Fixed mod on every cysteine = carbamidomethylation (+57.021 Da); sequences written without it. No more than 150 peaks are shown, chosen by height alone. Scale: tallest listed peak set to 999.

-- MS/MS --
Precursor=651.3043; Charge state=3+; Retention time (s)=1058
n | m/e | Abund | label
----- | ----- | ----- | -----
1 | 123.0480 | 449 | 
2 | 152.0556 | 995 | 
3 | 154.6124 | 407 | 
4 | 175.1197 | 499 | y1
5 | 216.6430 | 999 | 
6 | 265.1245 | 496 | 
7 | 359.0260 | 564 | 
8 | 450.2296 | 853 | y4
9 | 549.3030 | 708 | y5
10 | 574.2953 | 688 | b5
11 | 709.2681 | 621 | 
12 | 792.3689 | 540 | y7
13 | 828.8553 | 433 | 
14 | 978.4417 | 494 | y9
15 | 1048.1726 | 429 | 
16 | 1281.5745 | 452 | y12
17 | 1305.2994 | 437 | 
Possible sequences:
* TRTQSPSSEDANEVSSTR (90%)
Modifications: none
Molecular formula: C75H126N26O35
Calculated mass: 1950.8879 Da
Error: +1.6 ppm
Share of listed intensity explained: 42%
Bond coverage: 7 of 17
Measured neutral mass: 1950.891 Da

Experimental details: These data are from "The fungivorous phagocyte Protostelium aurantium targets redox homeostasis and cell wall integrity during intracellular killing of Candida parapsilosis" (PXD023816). The study's record names Lodderomyces parapsilosis and Planoprotostelium fungivorum. The sample: material: amoeba trophozoite cytoplasmic granules; medium: 2 mM phosphate buffer with Candida parapsilosis as food; extract: 2% acetic acid extract of membrane pellet, 10 kDa concentrated. Enzyme: trypsin. MS/MS acquired on Q Exactive HF.